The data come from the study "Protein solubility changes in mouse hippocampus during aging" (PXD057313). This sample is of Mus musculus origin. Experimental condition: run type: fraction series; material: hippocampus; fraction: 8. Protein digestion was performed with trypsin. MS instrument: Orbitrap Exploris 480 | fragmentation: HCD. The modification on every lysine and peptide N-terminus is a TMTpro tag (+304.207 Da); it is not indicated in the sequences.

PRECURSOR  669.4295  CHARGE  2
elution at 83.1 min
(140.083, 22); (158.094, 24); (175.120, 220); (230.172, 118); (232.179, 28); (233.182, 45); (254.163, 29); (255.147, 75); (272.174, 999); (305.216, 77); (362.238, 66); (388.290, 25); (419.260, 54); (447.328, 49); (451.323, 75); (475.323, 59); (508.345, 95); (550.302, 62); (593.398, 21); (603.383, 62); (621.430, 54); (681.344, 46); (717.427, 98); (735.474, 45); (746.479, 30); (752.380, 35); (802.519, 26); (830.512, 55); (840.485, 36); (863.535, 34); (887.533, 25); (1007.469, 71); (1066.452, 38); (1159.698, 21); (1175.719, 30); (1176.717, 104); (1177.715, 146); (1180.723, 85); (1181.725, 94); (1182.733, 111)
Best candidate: GIQNLGK
Confidence: 99%
Modifications: only the fixed ones
Formula: C47[13C]14H106N12[15N]4O16
Calculated monoisotopic mass: 1336.8324 Da
Error: +9.0 ppm
Bonds covered: 6 of 6
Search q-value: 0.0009
From protein: Sacsin (Sacs, Q9JLC8)
Organism: Mus musculus
Annotated peaks:
(140.083, 22) (unknown); (158.094, 24) (unknown); (175.120, 220) (unknown); (230.172, 118) (unknown); (232.179, 28) (unknown); (233.182, 45) (unknown); (254.163, 29) (unknown); (255.147, 75) (unknown); (272.174, 999) (unknown); (305.216, 77) (whole tag); (362.238, 66) (b(1)); (388.290, 25) (unknown); (419.260, 54) (unknown); (447.328, 49) (a(2)); (451.323, 75) (y(1)); (475.323, 59) (b(2)); (508.345, 95) (y(2)); (550.302, 62) (unknown); (593.398, 21) (unknown); (603.383, 62) (b(3)); (621.430, 54) (y(3)); (681.344, 46) (unknown); (717.427, 98) (b(4)); (735.474, 45) (y(4)); (746.479, 30) (unknown); (752.380, 35) (unknown); (802.519, 26) (a(5)); (830.512, 55) (b(5)); (840.485, 36) (unknown); (863.535, 34) (y(5)); (887.533, 25) (b(6)); (1007.469, 71) (unknown); (1066.452, 38) (unknown); (1159.698, 21) (unknown); (1175.719, 30) (unknown); (1176.717, 104) (unknown); (1177.715, 146) (unknown); (1180.723, 85) (unknown); (1181.725, 94) (unknown); (1182.733, 111) (unknown)